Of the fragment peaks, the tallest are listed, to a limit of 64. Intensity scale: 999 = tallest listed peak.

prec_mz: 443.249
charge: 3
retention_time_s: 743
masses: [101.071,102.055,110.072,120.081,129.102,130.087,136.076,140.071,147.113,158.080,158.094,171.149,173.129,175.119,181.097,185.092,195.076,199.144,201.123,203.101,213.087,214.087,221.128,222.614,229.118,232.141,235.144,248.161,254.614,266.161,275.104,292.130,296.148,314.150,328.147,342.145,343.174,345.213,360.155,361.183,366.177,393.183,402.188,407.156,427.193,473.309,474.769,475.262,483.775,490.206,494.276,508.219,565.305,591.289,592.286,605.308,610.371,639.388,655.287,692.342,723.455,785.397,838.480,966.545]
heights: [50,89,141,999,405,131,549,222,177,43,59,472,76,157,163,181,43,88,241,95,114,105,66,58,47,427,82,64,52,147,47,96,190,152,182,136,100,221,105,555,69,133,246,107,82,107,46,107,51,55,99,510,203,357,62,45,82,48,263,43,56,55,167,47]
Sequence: VVYQDIHKPTK
Certainty: 99%
Modifications: none | Calculated monoisotopic mass: 1326.7296 Da | Matched intensity: 33% | Cleavages seen: 9 of 10 | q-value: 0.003 | Residues the ladder does not order: none
Ion assignments:
* 101.071 = imm Q
* 110.072 = imm H
* 129.102 = y1-H2O
* 130.087 = y1-NH3
* 136.076 = imm Y
* 147.113 = y1
* 171.149 = a2
* 199.144 = b2
* 248.161 = y2
* 345.213 = y3
* 366.177 = int. DIH
* 407.156 = int. YQD
* 473.309 = y4
* 474.769 = y8-H2O^2
* 475.262 = y8-NH3^2
* 483.775 = y8^2
* 494.276 = int. DIHK
* 565.305 = y9^2
* 610.371 = y5
* 723.455 = y6
* 838.480 = y7
* 966.545 = y8

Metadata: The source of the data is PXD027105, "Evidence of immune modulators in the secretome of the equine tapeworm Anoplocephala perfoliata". Recorded for this sample: organism: Anoplocephala perfoliata; material: excretory-secretory products (culture supernatant of adult worms); medium: supplemented DMEM; time: 5 h in vitro maintenance. The proteins underwent trypsin digestion. MS instrument: Q Exactive HF.